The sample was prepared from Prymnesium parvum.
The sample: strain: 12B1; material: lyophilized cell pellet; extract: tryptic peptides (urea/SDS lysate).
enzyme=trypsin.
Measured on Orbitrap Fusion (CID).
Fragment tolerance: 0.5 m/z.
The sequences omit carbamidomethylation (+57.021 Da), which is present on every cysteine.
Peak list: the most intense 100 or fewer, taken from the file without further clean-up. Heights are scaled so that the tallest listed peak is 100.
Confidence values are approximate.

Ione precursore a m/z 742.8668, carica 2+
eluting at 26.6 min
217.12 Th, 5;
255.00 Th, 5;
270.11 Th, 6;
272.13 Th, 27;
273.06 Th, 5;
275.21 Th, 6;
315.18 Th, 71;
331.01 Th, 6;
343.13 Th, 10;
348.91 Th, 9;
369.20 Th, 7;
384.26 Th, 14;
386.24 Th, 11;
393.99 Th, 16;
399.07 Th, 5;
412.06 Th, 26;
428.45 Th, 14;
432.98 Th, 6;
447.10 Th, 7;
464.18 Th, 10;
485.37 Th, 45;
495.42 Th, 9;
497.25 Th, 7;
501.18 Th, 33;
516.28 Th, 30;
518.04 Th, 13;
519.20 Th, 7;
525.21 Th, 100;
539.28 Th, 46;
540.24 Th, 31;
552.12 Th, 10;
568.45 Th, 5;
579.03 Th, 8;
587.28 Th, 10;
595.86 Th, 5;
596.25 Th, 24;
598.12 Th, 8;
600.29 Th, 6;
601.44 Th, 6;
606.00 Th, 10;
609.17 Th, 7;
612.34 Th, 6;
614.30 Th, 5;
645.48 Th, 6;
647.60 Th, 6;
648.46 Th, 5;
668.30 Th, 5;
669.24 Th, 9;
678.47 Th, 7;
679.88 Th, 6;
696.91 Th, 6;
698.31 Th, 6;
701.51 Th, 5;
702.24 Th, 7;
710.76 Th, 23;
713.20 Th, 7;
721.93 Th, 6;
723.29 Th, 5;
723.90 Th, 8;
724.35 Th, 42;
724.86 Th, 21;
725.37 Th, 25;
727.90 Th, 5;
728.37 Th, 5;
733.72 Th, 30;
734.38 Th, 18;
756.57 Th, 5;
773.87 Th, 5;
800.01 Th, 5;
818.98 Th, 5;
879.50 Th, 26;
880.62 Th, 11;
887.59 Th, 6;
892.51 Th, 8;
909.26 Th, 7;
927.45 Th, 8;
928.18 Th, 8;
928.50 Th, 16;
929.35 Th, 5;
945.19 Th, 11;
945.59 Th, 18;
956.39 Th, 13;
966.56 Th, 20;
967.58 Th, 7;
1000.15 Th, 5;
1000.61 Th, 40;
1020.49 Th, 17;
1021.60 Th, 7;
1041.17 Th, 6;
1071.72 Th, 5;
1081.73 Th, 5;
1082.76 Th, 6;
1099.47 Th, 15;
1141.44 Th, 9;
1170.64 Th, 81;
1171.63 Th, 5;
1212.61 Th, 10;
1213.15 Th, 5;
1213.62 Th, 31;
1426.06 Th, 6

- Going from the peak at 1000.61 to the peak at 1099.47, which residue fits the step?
  Observed 98.86, residue mass 99.07, matched to valine (V).

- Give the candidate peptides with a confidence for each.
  {"RDPASASAEDVAPAK": 0.99}

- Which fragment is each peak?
  1170.64 = b12 | 315.18 = y3 | 485.37 = y5 | 1000.61 = b10 | 1213.62 = y13 | 733.72 = precursor-H2O^2 | 272.13 = b2 | 1099.47 = b11 | 386.24 = y4 | 369.20 = b3 | 887.59 = y9 | 600.29 = y6 | 728.37 = a8 | 1171.63 = b12 iso1 | 668.30 = b7-NH3

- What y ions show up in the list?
  y3, y4, y5, y6, y9 and y13.

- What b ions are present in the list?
  b2, b3, b10, b11 and b12.

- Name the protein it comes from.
  Uncharacterized protein (AB1Y20_015074, A0AB34K0B6), residues 179 to 193.